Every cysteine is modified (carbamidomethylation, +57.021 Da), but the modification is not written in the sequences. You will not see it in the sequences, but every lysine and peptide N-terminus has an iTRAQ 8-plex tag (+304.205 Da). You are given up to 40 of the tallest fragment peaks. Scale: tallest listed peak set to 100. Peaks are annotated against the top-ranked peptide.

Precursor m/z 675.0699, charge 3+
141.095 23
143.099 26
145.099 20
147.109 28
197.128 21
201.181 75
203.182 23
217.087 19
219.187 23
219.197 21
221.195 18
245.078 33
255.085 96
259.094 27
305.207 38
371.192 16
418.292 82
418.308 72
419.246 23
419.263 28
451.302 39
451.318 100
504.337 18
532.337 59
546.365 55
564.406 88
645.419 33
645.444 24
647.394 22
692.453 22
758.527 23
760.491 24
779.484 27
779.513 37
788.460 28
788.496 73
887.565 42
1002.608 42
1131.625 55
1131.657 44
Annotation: 451.318 = y1, 564.406 = y2, 692.453 = y3, 779.484 = y4, 418.292 = b1, 546.365 = b2, 788.496 = b4, 887.565 = b5, 1131.625 = b7, 647.394 = a3, 760.491 = a4, 371.192 = int(QEL)
Suggested sequence: IQELVDELSQLK 99%
Theoretical neutral mass: 2022.1822 Da
Precursor mass error: +2.8 ppm
Intensity explained: 39%
Bonds covered: 9 of 11
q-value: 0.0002
Order not fixed by the main ion series: E3-L4, D6-E7

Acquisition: The origin of the sample is Arachis hypogaea. Experimental condition: run type: fraction series; material: shell; extract: high-pH reversed-phase peptide fraction; itraq channels: mixed treatment conditions. The peptides come from proteins digested with trypsin. These spectra were measured on TripleTOF 5600.